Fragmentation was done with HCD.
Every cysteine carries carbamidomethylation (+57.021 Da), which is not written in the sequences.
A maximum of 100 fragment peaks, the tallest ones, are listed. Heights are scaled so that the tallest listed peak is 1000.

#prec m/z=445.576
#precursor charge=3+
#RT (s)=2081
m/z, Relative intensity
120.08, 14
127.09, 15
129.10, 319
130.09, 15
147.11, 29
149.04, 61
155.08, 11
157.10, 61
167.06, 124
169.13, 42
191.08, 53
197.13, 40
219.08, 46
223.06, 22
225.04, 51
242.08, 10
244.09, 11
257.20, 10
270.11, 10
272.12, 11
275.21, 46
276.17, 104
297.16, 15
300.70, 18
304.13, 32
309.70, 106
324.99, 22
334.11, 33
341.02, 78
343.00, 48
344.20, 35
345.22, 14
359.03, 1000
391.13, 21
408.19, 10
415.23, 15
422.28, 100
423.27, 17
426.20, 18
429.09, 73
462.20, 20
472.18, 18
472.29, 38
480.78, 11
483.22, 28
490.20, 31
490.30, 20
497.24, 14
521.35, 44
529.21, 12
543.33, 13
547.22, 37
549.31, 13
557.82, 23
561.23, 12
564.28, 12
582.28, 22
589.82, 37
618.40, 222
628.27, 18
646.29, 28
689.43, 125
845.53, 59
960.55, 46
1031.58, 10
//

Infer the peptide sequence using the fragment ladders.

Precursor at m/z 445.576 and 3+, hence neutral mass 1333.706 Da.

y ladder (C-terminus first), start = water + proton (19.018):
y1 147.11: +128.09 = K
y2 275.21: +128.10 = K
y3 422.28: +147.07 = F
y4 521.35: +99.07 = V
y5 618.40: +97.05 = P
y6 689.43: +71.03 = A
y ion 845.53: +156.10 = tentatively R, or G + V, order unknown
y ion 960.55: +115.02 = D
y ion 1031.58: +71.03 = A
Remaining mass between the last y ion and MH+: 303.13 = tentatively M(+15.99) + R, order unknown

b series, read from the N-terminus, beginning at a proton (1.007):
b ion 157.10: +156.09 = tentatively R, or G + V, order unknown
b ion 304.13: +147.03 = M(+15.99)
b ion 490.20: +186.07 = tentatively W, or A + D, or E + G, order unknown
b ion 547.22: +57.02 = G
b ion 646.29: +99.07 = V

Putting the steps together: {156.09}M(+15.99)ADGVAPVFKK. This is not a full sequence.

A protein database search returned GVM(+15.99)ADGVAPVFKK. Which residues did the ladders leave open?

156.09: GV, 156.090 by calculation
The peptide's calculated mass is 1333.706 Da.

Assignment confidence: 0.99
Fragment ions: 120.08 imm. F | 129.10 a2 | 130.09 y1-17 | 147.11 y1 | 157.10 b2 | 244.09 internal ADG | 257.20 y2-18 | 272.12 internal DGV | 275.21 y2 | 304.13 b3 | 309.70 y5(2+) | 334.11 internal M(+15.99)AD | 344.20 internal PVF | 345.22 y6(2+) | 391.13 internal M(+15.99)ADG | 415.23 internal APVF | 422.28 y3 | 426.20 b5-64 | 462.20 a5 | 472.18 b5-18 | 472.29 internal PVFK | 480.78 y9(2+) | 483.22 b6-64 | 490.20 b5 | 521.35 y4 | 529.21 b6-18 | 547.22 b6 | 557.82 y11-64(2+) | 582.28 b7-64 | 589.82 y11(2+) | 618.40 y5 | 628.27 b7-18 | 646.29 b7 | 689.43 y6 | 845.53 y8 | 960.55 y9 | 1031.58 y10